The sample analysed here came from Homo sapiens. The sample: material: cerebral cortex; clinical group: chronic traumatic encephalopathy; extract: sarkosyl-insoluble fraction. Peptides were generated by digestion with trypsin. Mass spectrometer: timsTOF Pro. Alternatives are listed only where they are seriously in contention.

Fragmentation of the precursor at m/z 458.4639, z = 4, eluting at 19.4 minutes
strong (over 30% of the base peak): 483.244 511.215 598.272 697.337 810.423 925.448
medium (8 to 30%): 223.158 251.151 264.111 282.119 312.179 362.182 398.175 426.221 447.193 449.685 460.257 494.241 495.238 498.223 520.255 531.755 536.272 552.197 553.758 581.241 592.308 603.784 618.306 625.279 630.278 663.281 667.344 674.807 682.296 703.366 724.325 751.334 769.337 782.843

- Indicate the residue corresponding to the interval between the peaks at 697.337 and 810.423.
  The two peaks differ by 113.086; this matches leucine or isoleucine (L/I), residue mass 113.084.

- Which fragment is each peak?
  312.179 is y2 +HR, 426.221 is y3 +N, 483.244 is y4 +G, 598.272 is y5 +D, 697.337 is y6 +V, 810.423 is y7 +I, 925.448 is y8 +D, 531.755 is y9 2+ +H, 603.784 is y11 2+ +GS, 251.151 is b2 +HL, 494.241 is b4 +EN, 625.279 is b5 +M, 682.296 is b6 +G, 769.337 is b7 +S, 511.215 is b9 2+ +HD, 674.807 is b12 2+ +IVD, 581.241 is y5-NH3, 362.182 is b3-H2O, 751.334 is b7-H2O, 223.158 is a2, 264.111 is int GSH-H2O, 282.119 is int GSH

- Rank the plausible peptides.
  HLENMGSHDIVDGNHR, 0.99

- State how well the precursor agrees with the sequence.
  The mass error is +2.1 ppm, as the calculated m/z is 458.4630.